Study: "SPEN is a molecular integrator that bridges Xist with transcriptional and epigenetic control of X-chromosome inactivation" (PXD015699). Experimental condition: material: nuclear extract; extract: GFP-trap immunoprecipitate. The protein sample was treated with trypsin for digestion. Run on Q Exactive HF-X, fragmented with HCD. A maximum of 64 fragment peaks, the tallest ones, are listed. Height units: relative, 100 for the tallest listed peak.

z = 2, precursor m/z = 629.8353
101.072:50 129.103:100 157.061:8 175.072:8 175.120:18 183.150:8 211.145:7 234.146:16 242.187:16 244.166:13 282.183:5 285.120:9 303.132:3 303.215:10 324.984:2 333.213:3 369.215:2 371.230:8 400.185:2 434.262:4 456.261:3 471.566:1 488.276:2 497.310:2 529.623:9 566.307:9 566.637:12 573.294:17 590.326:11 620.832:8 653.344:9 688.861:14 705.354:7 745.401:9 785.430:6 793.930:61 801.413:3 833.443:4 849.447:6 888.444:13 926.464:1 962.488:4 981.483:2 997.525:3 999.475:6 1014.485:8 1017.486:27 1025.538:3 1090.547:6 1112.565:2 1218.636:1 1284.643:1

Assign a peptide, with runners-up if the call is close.
LKESTEHTVSK
How sure: 99%
Next best: none found

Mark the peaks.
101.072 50 ?
129.103 100 y1-H2O
157.061 8 ?
175.072 8 ?
175.120 18 ?
183.150 8 ?
211.145 7 ?
234.146 16 y2
242.187 16 b2
244.166 13 ?
282.183 5 ?
285.120 9 ?
303.132 3 ?
303.215 10 ?
324.984 2 ?
333.213 3 y3
369.215 2 ?
371.230 8 b3
400.185 2 ?
434.262 4 y4
456.261 3 ?
471.566 1 ?
488.276 2 ?
497.310 2 ?
529.623 9 ?
566.307 9 ?
566.637 12 ?
573.294 17 y10++
590.326 11 ?
620.832 8 prec-H2O++
653.344 9 ?
688.861 14 ?
705.354 7 ?
745.401 9 ?
785.430 6 ?
793.930 61 ?
801.413 3 y7
833.443 4 ?
849.447 6 ?
888.444 13 y8
926.464 1 b8
962.488 4 ?
981.483 2 ?
997.525 3 ?
999.475 6 y9-H2O
1014.485 8 ?
1017.486 27 y9
1025.538 3 b9
1090.547 6 ?
1112.565 2 b10
1218.636 1 ?
1284.643 1 ?

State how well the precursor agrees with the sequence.
Computed m/z 629.8355, giving -0.3 ppm error.

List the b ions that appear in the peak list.
b2, b3, b8, b9 and b10.

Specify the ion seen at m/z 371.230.
The ion observed at m/z 371.230 is b3. It represents the first 3 residues (LKE), charge 1+.